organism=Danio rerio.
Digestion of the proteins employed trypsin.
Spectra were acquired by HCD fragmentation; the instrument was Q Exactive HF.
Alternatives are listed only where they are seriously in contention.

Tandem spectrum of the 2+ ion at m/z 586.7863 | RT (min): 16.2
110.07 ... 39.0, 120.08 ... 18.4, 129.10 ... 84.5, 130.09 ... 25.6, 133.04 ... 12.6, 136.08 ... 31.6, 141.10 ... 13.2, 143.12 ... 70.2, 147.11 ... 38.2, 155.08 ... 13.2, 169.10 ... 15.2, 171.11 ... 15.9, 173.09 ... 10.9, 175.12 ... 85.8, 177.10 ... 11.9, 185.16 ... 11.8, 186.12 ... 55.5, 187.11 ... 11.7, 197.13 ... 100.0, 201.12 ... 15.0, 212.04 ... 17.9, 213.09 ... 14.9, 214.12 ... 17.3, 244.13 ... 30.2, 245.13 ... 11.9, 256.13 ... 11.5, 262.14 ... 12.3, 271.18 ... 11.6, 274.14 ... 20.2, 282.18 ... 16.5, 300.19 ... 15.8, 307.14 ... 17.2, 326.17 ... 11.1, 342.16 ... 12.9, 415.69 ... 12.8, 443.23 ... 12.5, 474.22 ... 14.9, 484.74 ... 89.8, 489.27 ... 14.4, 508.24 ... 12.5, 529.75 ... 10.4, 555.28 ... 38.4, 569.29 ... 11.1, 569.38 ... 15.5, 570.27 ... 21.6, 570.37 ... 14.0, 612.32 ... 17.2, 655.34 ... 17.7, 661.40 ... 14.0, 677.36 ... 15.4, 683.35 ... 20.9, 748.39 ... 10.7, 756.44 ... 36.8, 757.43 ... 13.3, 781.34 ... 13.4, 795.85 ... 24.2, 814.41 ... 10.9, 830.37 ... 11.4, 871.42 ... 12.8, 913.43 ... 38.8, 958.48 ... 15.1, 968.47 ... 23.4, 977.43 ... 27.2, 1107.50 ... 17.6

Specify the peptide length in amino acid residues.
It contains 12 residues.

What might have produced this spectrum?
GFPGMAHTGAAR 99%

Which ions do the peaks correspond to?
imm. H: 110.07
imm. F: 120.08
y1: 175.12
a2: 177.10
y10(2+): 484.74
y6: 612.32
y7: 683.35
b8-18: 781.34
y8: 814.41
y9: 871.42
y10: 968.47

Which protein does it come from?
Peroxisomal trans-2-enoyl-CoA reductase (pecr, Q567C7), residues 160 to 171.

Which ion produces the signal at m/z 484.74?
m/z 484.74 = y10(2+); the last 10 residues (PGMAHTGAAR), charge 2+.

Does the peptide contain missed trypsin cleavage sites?
No site was missed.

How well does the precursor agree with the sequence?
The theoretical m/z is 586.7851, which gives an error of +2.0 ppm.